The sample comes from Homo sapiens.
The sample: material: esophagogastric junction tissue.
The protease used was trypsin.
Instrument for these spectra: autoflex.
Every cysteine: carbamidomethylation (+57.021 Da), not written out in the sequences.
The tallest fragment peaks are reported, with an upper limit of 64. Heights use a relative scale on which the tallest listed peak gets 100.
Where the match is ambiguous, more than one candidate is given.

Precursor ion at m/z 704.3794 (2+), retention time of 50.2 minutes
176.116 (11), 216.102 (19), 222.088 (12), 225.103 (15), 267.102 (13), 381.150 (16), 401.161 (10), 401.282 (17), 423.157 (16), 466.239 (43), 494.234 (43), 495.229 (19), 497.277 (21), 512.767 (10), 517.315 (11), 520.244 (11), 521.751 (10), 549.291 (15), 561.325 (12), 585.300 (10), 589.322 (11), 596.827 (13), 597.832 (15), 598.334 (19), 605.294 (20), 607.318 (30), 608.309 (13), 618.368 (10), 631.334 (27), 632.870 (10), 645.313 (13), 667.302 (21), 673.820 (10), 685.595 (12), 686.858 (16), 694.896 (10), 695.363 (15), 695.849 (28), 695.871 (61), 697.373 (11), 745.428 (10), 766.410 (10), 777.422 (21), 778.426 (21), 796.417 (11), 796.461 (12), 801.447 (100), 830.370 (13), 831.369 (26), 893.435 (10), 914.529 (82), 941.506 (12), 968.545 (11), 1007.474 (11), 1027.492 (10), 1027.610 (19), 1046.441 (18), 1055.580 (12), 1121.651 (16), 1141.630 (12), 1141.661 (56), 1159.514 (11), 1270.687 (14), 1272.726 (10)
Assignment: HENIIGIN[Deamidated]DIIR (high)
Modified residues: deamidation on N8; Molecular formula: C61H102N18O20; Precursor error: -5.3 ppm; Intensity explained: 47%; Backbone bonds with an ion: 7 of 11; From protein: Mitogen-activated protein kinase 1 (MAPK1, P28482); Organism: Homo sapiens; Observed mass: 1406.744 Da; Residues whose order the peaks leave open: G6-I7, N8-D9, I10-R12
What each peak is: 381.150 [b3], 401.282 [y3], 466.239 [a4], 494.234 [b4], 495.229 [b9-H2O++], 607.318 [b5], 631.334 [y5], 695.871 [prec-NH3++], 777.422 [b7], 778.426 [b7 isotope], 801.447 [y7], 914.529 [y8], 1007.474 [b9], 1027.610 [y9], 1141.661 [y10], 1270.687 [y11]